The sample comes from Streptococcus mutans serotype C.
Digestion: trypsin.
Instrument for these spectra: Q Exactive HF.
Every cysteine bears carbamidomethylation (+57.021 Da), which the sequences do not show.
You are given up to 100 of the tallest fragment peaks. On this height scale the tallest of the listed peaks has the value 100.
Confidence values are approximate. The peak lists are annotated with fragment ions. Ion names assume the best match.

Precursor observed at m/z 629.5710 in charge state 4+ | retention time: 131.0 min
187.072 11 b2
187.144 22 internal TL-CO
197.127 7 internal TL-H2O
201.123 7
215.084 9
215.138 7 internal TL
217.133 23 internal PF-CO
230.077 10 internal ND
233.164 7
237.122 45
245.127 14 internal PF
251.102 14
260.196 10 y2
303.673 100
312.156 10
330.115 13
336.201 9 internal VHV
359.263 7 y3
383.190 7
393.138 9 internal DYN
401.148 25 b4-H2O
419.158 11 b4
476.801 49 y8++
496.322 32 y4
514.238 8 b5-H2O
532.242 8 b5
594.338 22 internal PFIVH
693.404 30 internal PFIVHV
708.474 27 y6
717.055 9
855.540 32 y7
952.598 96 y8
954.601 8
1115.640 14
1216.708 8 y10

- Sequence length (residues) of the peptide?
  It has 21 residues.

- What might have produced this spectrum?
  ADMTLFDYNDLTYPFIVHVIK
Certainty: 99%
Not ruled out: -

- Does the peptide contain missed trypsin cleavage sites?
  No missed cleavages.